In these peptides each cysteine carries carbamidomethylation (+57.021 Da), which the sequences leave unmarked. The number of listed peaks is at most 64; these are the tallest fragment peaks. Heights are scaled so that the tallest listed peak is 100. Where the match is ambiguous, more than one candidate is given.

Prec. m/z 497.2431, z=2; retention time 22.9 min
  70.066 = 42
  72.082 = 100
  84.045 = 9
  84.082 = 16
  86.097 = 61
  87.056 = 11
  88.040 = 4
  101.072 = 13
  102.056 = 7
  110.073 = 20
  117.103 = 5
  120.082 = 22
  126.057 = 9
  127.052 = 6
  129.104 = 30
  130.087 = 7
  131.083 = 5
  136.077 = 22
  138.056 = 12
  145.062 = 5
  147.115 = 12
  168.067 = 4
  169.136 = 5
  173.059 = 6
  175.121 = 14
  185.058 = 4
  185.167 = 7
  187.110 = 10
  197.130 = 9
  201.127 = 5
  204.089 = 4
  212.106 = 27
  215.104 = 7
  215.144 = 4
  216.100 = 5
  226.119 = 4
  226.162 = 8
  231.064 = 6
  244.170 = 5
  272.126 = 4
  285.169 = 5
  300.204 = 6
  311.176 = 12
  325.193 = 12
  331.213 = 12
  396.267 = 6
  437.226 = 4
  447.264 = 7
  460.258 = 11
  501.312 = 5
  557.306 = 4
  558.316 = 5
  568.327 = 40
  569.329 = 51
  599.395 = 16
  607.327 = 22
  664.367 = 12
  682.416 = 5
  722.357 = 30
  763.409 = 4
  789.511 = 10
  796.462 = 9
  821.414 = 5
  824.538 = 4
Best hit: GDVDFEGVR
Conf.: very likely
Next best: -
Calculated monoisotopic mass: 992.4563 Da; Bonds covered: 6 of 8; Source protein: Bifunctional methylenetetrahydrofolate dehydrogenase/cyclohydrolase, mitochondrial (MTHFD2, P13995); Position in protein: 291-299; Taxon: Homo sapiens; Measured neutral mass: 992.472 Da
Assigned peaks: 175.121 y1+, 331.213 y3+, 460.258 y4+, 607.327 y5+, 722.357 y6+, 173.059 b2+, 272.126 b3+, 145.062 a2+, 72.082 imm(V), 84.045 imm(E-H2O), 88.040 imm(D), 102.056 imm(E), 120.082 imm(F)

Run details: The sample is from Homo sapiens. Conditions of this sample: strain: HK-2; material: cells; treatment: sodium oxalate. For digestion, trypsin was used. Fragmentation: HCD; instrument: Q Exactive.